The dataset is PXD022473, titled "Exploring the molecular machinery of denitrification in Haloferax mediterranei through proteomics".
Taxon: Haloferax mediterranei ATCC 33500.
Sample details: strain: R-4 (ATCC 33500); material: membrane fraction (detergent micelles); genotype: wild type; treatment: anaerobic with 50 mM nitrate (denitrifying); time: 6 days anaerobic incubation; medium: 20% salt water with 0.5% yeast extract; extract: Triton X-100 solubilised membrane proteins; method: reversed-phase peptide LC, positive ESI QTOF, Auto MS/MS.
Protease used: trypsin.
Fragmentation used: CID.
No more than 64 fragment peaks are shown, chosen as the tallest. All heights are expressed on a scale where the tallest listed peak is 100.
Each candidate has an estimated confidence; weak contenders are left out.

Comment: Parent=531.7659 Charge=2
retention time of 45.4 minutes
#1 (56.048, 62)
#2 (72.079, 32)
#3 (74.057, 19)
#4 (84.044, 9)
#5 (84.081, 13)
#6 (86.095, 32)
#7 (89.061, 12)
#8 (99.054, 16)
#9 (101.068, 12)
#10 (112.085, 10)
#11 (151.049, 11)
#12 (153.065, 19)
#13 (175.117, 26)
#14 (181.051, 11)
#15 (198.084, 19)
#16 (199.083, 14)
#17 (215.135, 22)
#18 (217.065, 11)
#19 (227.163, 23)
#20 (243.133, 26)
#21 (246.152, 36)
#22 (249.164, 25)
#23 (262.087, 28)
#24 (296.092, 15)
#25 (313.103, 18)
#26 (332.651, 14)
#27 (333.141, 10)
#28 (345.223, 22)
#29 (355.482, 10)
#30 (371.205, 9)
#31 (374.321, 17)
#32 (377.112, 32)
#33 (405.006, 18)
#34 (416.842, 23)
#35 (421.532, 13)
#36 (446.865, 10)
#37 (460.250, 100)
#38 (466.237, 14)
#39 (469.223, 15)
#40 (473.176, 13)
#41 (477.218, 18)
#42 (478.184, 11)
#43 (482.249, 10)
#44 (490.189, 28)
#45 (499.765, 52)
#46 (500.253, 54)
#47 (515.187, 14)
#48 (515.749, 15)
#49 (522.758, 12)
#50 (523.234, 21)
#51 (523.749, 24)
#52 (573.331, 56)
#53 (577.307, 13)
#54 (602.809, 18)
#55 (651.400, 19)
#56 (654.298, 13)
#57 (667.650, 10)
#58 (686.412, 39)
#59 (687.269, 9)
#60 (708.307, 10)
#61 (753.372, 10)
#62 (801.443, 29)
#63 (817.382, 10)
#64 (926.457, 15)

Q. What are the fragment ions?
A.
72.08 imm(V)
86.10 imm(L/I)
112.09 imm(R-NH3)
175.12 y1
198.08 b2-CH4SO
246.15 y2
262.09 b2
345.22 y3
377.11 b3
460.25 y4
473.18 b4-NH3
490.19 b4
499.77 p-CH4SO^2
522.76 p-H2O^2
573.33 y5
686.41 y6
753.37 b7-CH4SO
801.44 y7
817.38 b7

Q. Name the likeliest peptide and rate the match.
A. M[+15.9949]NDLIDVAR
How sure: confident
Could also be: none in contention

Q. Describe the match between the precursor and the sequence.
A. Calc. m/z 531.7660, error -0.3 ppm.

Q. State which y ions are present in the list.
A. y1, y2, y3, y4, y5, y6 and y7.

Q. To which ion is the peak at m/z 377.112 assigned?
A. The peak at m/z 377.112 is the ion b3, which here means the first 3 residues (MND), charge 1+.

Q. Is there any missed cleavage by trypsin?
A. The peptide contains none.